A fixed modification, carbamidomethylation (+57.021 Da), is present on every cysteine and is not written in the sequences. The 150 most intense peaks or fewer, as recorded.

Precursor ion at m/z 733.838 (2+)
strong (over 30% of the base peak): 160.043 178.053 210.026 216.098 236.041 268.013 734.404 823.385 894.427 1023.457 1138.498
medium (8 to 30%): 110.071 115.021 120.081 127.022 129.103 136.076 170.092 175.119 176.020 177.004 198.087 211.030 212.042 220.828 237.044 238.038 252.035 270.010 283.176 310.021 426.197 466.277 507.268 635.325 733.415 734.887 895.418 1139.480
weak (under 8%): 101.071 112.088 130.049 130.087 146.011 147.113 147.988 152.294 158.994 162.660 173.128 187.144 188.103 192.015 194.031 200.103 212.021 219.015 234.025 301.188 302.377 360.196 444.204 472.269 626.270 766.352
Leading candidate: GGTLDEAGMQFANR
Match confidence: secure
Calculated monoisotopic mass: 1465.6620 Da
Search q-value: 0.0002
Residues whose order the peaks leave open: G1-T3, A12-N13
Peak annotations:
- Imm-Q, 101.071
- Imm-R-NH3, 112.088
- Imm-F, 120.081
- y1, 175.119
- a3, 188.103
- b3-H2O, 198.087
- b3, 216.098
- y3, 360.196
- b5-H2O, 426.197
- b5, 444.204
- y4, 507.268
- b7-H2O, 626.270
- y5, 635.325
- y6, 766.352
- y7, 823.385
- y8, 894.427
- y9, 1023.457
- y10, 1138.498

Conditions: Proteins were subjected to digestion with trypsin. MS/MS acquired on Orbitrap Fusion. Peaks come from MaxQuant's processed lists, in which most multiply charged fragments are given as 1+.